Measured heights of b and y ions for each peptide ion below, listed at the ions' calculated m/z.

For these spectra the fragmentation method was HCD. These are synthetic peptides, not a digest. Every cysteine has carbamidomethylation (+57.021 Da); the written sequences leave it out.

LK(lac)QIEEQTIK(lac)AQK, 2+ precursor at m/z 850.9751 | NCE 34
[314.21, 100%] "b2"
[546.32, 71%] "y4"
[442.27, 57%] "b3"
[1146.60, 54%] "y9"
[346.21, 37%] "y3"
[1259.68, 34%] "y10"
[1387.74, 33%] "y11"
[1017.56, 33%] "y8"
[659.41, 21%] "y5"
[760.46, 17%] "y6"
[888.51, 17%] "y7"
[147.11, 13%] "y1"
[275.17, 10%] "y2"
[555.35, 5%] "b4"

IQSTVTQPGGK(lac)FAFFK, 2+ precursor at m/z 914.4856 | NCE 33
[1070.57, 100%] "y9"
[242.15, 30%] "b2"
[1299.67, 24%] "y11"
[659.36, 12%] "y5"
[512.29, 10%] "y4"
[1586.82, 10%] "y14"
[329.18, 9%] "b3"
[294.18, 7%] "y2"
[441.25, 7%] "y3"
[973.51, 7%] "y8"
[916.49, 5%] "y7"
[147.11, 4%] "y1"
[1398.74, 4%] "y12"
[1499.79, 4%] "y13"
[1198.63, 3%] "y10"
[859.47, 3%] "y6"
[430.23, 3%] "b4"
[535.79, 2%] "y9^2"
[529.30, 2%] "b5"
[758.40, 2%] "b7"
[841.43, 1%] "b15^2"
[750.40, 1%] "y13^2"
[585.31, 1%] "b11^2"

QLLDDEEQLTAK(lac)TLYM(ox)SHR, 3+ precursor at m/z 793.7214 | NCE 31
[175.12, 100%] "y1"
[399.21, 57%] "y3"
[923.44, 48%] "y7"
[242.15, 47%] "b2"
[1194.59, 43%] "y9"
[709.31, 43%] "y5"
[546.25, 39%] "y4"
[1123.56, 34%] "y8"
[822.39, 33%] "y6"
[1069.51, 27%] "y17^2"
[1034.49, 26%] "b17^2"
[1295.64, 23%] "y10"
[897.94, 21%] "y14^2"
[355.23, 20%] "b3"
[462.22, 18%] "y7^2"
[843.37, 17%] "b7"
[562.28, 13%] "y8^2"
[648.32, 12%] "y10^2"
[704.87, 12%] "y11^2"
[990.98, 12%] "b16^2"
[470.26, 11%] "b4"
[1012.97, 11%] "y16^2"
[714.33, 10%] "b6"
[768.90, 9%] "y12^2"
[355.16, 9%] "y5^2"
[1084.52, 8%] "b9"
[312.18, 7%] "y2"
[917.46, 7%] "b15^2"
[1256.60, 6%] "b11"
[1185.56, 5%] "b10"
[411.70, 5%] "y6^2"
[971.43, 2%] "b8"

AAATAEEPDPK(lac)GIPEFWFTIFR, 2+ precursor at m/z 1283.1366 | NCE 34
[1242.63, 100%] "y9"
[1709.91, 46%] "y13"
[1412.74, 25%] "y11"
[175.12, 23%] "y1"
[315.17, 22%] "b4"
[1016.54, 20%] "y7"
[143.08, 18%] "b2"
[214.12, 15%] "b3"
[322.19, 15%] "y2"
[386.20, 14%] "b5"
[435.27, 13%] "y3"
[683.39, 13%] "y5"
[536.32, 12%] "y4"
[869.47, 12%] "y6"
[515.25, 11%] "b6"
[644.29, 9%] "b7"
[1355.71, 7%] "y10"
[1921.98, 6%] "y15"
[855.46, 4%] "y13^2"

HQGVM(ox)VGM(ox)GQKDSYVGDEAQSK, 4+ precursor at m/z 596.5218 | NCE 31
[734.33, 100%] "y7"
[266.12, 36%] "b2"
[694.31, 36%] "b13^2"
[422.21, 23%] "b4"
[285.13, 21%] "b5^2"
[569.25, 21%] "b5"
[562.28, 20%] "y5"
[775.84, 19%] "b14^2"
[677.31, 17%] "y6"
[433.24, 17%] "y4"
[147.11, 17%] "y1"
[234.14, 16%] "y2"
[668.32, 15%] "b6"
[833.40, 12%] "y8"
[1057.46, 11%] "b10"
[650.79, 8%] "b12^2"
[363.17, 8%] "b7^2"
[725.34, 7%] "b7"
[872.38, 7%] "b8"
[362.20, 6%] "y3"
[417.20, 4%] "y8^2"
[829.87, 4%] "y15^2"
[334.66, 4%] "b6^2"
[323.15, 3%] "b3"
[436.69, 3%] "b8^2"
[858.38, 3%] "y16^2"
[717.31, 3%] "b20^3"
[929.40, 3%] "b9"
[339.16, 2%] "y6^2"
[756.35, 2%] "y14^2"
[463.21, 2%] "b13^3"
[1083.50, 2%] "y10"
[217.12, 2%] "y4^2"
[996.46, 1%] "y9"
[1011.44, 1%] "b19^2"
[825.37, 1%] "b15^2"
[1075.47, 1%] "b20^2"
[911.40, 1%] "b17^2"
[1198.52, 1%] "y11"
[1300.58, 1%] "b12"
[1326.62, 1%] "y12"
[542.25, 1%] "y10^2"
[465.20, 1%] "b9^2"
[529.23, 1%] "b10^2"
[853.88, 1%] "b16^2"
[367.67, 1%] "y7^2"
[981.43, 1%] "y18^2"
[211.61, 1%] "b4^2"
[281.65, 1%] "y5^2"
[746.32, 1%] "b21^3"
[663.81, 1%] "y12^2"
[162.08, 1%] "b3^2"
[1511.70, 1%] "y14"

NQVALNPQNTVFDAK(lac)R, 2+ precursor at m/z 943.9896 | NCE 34
[243.11, 100%] "b2"
[342.18, 56%] "b3"
[413.21, 38%] "b4"
[175.12, 37%] "y1"
[1150.59, 36%] "y9"
[446.27, 36%] "y3"
[1247.64, 34%] "y10"
[1022.53, 20%] "y8"
[1361.68, 10%] "y11"
[708.37, 7%] "y5"
[526.30, 7%] "b5"
[908.48, 7%] "y7"
[561.30, 7%] "y4"
[807.44, 5%] "y6"
[624.32, 5%] "y10^2"

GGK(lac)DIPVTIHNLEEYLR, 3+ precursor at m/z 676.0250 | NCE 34
[742.40, 100%] "y12^2"
[1073.54, 87%] "y8"
[315.17, 68%] "b3"
[430.19, 54%] "b4"
[175.12, 52%] "y1"
[537.27, 44%] "y8^2"
[936.48, 44%] "y7"
[1287.67, 33%] "y10"
[1186.62, 22%] "y9"
[644.34, 18%] "y10^2"
[822.44, 18%] "y6"
[709.35, 15%] "y5"
[1483.79, 12%] "y12"
[580.31, 11%] "y4"
[798.94, 9%] "y13^2"
[640.33, 9%] "b6"
[288.20, 8%] "y2"

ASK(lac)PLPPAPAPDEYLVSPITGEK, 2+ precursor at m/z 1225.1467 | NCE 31
[940.99, 100%] "y18^2"
[359.19, 36%] "b3"
[644.36, 29%] "y6"
[456.25, 24%] "b4"
[569.33, 22%] "b5"
[731.39, 19%] "y7"
[1615.82, 19%] "y15"
[834.47, 17%] "b8"
[333.18, 11%] "y3"
[830.46, 11%] "y8"
[147.11, 8%] "y1"
[1447.73, 7%] "y13"
[1880.96, 6%] "y18"
[1235.65, 3%] "y11"
[1046.05, 3%] "y20^2"
[276.16, 3%] "y2"
[1783.91, 3%] "y17"
[1106.61, 2%] "y10"
[666.38, 2%] "b6"
[1002.56, 2%] "b10"
[997.53, 2%] "y19^2"
[724.37, 2%] "y13^2"
[943.55, 1%] "y9"
[1518.77, 1%] "y14"
[550.31, 1%] "b11^2"
[931.52, 1%] "b9"
[1099.61, 1%] "b11"

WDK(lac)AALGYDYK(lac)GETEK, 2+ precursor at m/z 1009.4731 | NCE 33
[1261.56, 100%] "y10"
[502.23, 84%] "b3"
[563.27, 72%] "y5"
[1445.68, 50%] "y12"
[926.45, 45%] "y7"
[763.38, 42%] "y6"
[1374.64, 37%] "y11"
[1041.47, 34%] "y8"
[147.11, 32%] "y1"
[1516.72, 26%] "y13"
[573.27, 24%] "b4"
[377.20, 24%] "y3"
[1204.54, 23%] "y9"
[302.11, 22%] "b2"
[276.16, 9%] "y2"
[644.30, 8%] "b5"
[977.47, 8%] "b8"
[506.25, 7%] "y4"

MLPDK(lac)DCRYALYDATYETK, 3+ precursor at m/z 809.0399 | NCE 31
[827.38, 100%] "y7"
[248.16, 98%] "y2"
[245.13, 76%] "b2"
[147.11, 70%] "y1"
[990.44, 46%] "y8"
[712.35, 45%] "y6"
[377.20, 26%] "y3"
[641.31, 25%] "y5"
[1103.53, 12%] "y9"
[661.80, 6%] "b10^2"
[857.38, 6%] "b13^2"
[984.95, 5%] "y15^2"
[1088.49, 5%] "b8"
[342.18, 5%] "b3"
[892.90, 4%] "b14^2"
[884.90, 3%] "y14^2"
[1493.73, 2%] "y12"
[669.32, 2%] "y11^2"
[1042.47, 2%] "y16^2"
[1174.56, 2%] "y10"